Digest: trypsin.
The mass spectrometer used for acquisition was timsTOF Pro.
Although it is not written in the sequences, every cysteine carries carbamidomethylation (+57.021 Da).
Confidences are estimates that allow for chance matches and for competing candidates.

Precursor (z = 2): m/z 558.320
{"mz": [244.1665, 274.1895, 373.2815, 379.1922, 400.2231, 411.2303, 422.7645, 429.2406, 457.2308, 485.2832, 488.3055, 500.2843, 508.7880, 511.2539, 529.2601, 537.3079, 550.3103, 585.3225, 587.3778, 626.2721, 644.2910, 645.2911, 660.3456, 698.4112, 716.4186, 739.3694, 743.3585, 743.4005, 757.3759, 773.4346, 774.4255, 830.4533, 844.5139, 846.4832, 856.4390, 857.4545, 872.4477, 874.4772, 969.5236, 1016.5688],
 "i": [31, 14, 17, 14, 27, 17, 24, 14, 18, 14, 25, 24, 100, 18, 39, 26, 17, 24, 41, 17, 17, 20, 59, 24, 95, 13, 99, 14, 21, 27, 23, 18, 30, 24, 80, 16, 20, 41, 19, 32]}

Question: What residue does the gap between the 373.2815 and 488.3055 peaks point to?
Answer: A gap of 115.0240 fits aspartate (D), residue mass 115.0269.

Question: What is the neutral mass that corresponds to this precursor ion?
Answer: 1114.625 Da [(m/z − 1.00728) × 2].

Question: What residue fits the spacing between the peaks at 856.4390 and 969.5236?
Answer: With a residue mass of 113.0841, leucine or isoleucine (L/I) matches the gap of 113.0846.

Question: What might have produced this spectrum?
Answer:
* VGDKEVDILK (secure, 99%)

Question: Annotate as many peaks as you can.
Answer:
373.2815 → y3
400.2231 → b4
422.7645 → y7^2
457.2308 → int(EVDI)
488.3055 → y4
508.7880 → y9^2
511.2539 → b5-H2O
529.2601 → b5
587.3778 → y5
698.4112 → y6-H2O
716.4186 → y6
743.3585 → b7
844.5139 → y7
856.4390 → b8
969.5236 → b9
1016.5688 → y9

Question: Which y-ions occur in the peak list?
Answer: y3, y4, y5, y6, y7 and y9.

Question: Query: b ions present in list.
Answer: b4, b5, b7, b8 and b9.